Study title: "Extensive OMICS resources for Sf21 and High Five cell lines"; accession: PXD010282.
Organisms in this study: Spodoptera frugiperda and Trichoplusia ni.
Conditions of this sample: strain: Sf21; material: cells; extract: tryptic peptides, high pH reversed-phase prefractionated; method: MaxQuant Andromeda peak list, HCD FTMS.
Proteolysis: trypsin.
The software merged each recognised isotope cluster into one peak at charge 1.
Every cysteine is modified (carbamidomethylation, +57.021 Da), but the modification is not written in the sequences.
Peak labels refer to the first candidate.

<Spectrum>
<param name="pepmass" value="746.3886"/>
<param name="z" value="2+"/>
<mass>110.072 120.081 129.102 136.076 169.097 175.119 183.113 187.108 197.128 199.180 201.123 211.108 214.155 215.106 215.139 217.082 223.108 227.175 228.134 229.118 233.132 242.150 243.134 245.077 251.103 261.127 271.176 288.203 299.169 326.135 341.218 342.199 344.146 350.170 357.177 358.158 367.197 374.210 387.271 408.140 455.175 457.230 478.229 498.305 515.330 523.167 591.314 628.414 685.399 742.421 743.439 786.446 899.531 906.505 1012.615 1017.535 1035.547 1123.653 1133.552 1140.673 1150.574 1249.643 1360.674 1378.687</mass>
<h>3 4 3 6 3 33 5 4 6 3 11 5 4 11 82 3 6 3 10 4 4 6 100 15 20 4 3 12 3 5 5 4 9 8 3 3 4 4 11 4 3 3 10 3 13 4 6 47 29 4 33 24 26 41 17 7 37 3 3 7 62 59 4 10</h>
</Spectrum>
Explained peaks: immonium Y at 136.076; y1 at 175.119; internal-EV-28 at 201.123; internal-EV-18 at 211.108; internal-LQ-28 at 214.155; a2 at 215.139; internal-DE-28 at 217.082; internal-QV at 228.134; internal-EV at 229.118; internal-LQ at 242.150; b2 at 243.134; internal-DE at 245.077; y2-17 at 271.176; y2 at 288.203; internal-EVD-18 at 326.135; internal-LQV at 341.218; b3 at 342.199; internal-EVD at 344.146; internal-DLQ at 357.177; y3 at 387.271; internal-DEY at 408.140; b4 at 457.230; y4-17 at 498.305; y4 at 515.330; internal-DEYD at 523.167; y5 at 628.414; y6 at 743.439; y7 at 906.505; y8-18 at 1017.535; y8 at 1035.547; y9-17 at 1133.552; y9 at 1150.574; y10 at 1249.643; y11-18 at 1360.674; y11 at 1378.687
What it could be:
- IEVDEYDLQVIR (0.99)
Monoisotopic mass: 1490.7617 Da; Mass error: +0.7 ppm; Matched intensity: 74%; Cleavages seen: 11 of 11; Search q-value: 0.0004; Stretches of unproven order: none